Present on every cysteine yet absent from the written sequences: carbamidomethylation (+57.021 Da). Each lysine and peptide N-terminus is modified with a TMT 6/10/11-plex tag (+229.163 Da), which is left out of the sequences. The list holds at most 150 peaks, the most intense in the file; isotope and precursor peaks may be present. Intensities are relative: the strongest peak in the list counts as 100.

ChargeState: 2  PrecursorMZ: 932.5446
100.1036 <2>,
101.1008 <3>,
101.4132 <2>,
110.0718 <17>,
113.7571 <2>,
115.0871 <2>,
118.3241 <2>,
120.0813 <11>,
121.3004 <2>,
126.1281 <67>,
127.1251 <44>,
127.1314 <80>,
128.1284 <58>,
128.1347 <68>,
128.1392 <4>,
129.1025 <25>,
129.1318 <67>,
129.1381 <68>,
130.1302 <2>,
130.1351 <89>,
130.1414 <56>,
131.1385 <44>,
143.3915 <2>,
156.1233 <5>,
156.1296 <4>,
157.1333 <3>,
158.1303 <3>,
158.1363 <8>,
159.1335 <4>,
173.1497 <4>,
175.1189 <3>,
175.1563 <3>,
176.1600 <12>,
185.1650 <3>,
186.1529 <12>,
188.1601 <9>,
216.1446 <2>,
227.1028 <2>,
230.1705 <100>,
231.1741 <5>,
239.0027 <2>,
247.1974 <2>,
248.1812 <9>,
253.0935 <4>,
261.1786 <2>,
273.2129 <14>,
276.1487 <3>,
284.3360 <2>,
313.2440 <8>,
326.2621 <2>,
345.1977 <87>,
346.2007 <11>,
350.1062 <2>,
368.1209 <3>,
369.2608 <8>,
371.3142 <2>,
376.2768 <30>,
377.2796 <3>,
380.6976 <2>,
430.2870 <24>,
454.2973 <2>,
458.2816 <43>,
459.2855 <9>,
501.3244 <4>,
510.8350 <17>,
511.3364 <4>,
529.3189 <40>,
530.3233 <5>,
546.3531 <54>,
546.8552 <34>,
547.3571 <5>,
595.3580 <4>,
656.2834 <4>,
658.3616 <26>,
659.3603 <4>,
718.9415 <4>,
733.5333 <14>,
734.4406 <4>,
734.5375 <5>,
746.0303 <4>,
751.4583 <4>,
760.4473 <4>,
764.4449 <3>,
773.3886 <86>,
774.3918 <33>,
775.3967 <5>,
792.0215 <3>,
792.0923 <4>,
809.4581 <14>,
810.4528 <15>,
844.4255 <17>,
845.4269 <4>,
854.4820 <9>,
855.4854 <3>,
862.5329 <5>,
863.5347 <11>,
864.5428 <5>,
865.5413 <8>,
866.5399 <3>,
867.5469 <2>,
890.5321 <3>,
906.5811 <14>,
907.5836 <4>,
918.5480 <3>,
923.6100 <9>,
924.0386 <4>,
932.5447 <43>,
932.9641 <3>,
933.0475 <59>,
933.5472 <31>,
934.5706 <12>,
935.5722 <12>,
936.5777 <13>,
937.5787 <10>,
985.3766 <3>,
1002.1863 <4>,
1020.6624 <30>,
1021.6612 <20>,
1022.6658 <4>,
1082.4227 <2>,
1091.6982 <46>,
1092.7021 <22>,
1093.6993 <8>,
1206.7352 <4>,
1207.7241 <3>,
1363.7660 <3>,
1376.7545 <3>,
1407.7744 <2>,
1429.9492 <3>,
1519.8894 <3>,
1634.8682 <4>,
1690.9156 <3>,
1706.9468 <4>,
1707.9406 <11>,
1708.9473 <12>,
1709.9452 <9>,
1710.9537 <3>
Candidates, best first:
1. DLAEDAPW(kyn)KK, probable, 90%
Formula: C76[13C]12H141N16[15N]3O24
Calculated monoisotopic mass: 1863.0710 Da
Error: +1.9 ppm
Intensity explained: 78%
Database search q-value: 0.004
Residues whose order the peaks leave open: none
Peak assignments:
* 376.2768 = y1
* 733.5333 = y2
* 923.6100 = y3
* 1020.6624 = y4
* 1091.6982 = y5
* 546.3531 = y5++
* 1206.7352 = y6
* 1519.8894 = y9
* 760.4473 = y9++
* 345.1977 = b1
* 458.2816 = b2
* 529.3189 = b3
* 658.3616 = b4
* 773.3886 = b5
* 844.4255 = b6
* 906.5811 = y3-NH3
* 595.3580 = y6-NH3++
* 430.2870 = a2
* 501.3244 = a3
* 924.0386 = precursor-NH3++
* 932.5447 = precursor++
* 230.1705 = intact tag
* 126.1281 = reporter
* 127.1251 = reporter
* 127.1314 = reporter
* 128.1284 = reporter
* 128.1347 = reporter
* 128.1392 = reporter
* 129.1318 = reporter
* 129.1381 = reporter
* 130.1302 = reporter
* 130.1351 = reporter
* 130.1414 = reporter
* 131.1385 = reporter
* 231.1741 = intact tag isotope
* 346.2007 = b1 isotope
* 377.2796 = y1 isotope
* 459.2855 = b2 isotope
* 530.3233 = b3 isotope
* 546.8552 = y5++ isotope
* 547.3571 = y5++ 2nd isotope
* 659.3603 = b4 isotope
* 734.5375 = y2 isotope
* 774.3918 = b5 isotope
* 775.3967 = b5 2nd isotope
* 845.4269 = b6 isotope
* 907.5836 = y3-NH3 isotope
* 933.0475 = precursor++ isotope
* 933.5472 = precursor++ 2nd isotope
* 1021.6612 = y4 isotope
* 1022.6658 = y4 2nd isotope
* 1092.7021 = y5 isotope
* 1093.6993 = y5 2nd isotope

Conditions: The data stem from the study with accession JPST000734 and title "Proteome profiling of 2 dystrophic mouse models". This one is from Mus musculus. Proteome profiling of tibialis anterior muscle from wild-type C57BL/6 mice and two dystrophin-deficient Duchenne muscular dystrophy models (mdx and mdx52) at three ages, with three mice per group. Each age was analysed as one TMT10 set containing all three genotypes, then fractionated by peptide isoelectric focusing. The sample: strain: C57BL/6 background; material: tibialis anterior muscle; health: mixed: healthy and Duchenne muscular dystrophy models; time: 80 weeks of age; multiplexed genotypes: wild type, mdx, mdx52 (3 mice each); fraction: IEF fraction 54. Enzyme used for proteolysis: trypsin. Precursors were fragmented using HCD; instrument: Q Exactive.